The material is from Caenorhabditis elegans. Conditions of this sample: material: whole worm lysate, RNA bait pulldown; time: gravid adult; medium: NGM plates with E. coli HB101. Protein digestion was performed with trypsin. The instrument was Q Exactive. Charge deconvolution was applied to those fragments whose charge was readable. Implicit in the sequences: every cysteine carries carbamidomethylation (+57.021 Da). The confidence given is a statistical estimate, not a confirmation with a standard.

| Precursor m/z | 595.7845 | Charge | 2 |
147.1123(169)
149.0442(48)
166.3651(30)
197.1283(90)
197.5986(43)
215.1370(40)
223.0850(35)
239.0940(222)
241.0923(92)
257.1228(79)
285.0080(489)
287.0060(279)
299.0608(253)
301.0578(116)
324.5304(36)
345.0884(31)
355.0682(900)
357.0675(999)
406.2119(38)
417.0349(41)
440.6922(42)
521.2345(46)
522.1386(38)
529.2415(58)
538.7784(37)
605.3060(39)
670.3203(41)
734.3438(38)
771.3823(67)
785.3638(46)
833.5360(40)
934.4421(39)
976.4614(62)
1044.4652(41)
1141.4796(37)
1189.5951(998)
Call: AGQYHIDMQK
P(correct): 0.90
Could also be: -
Modified residues: none | Elemental formula: C51H79N15O16S | Monoisotopic mass: 1189.5550 Da | Precursor mass error: -0.5 ppm | Matched intensity: 10% | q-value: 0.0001 | Observed mass: 1189.554 Da | Residues whose order the peaks leave open: A1-Q3, H5-I6, M8-Q9
Interpreted peaks: y1+ 147.1123, y3+ 406.2119, y4+ 521.2345, y6+ 771.3823, y7+ 934.4421, b3+ 257.1228, b6+ 670.3203, b7+ 785.3638, b9+ 1044.4652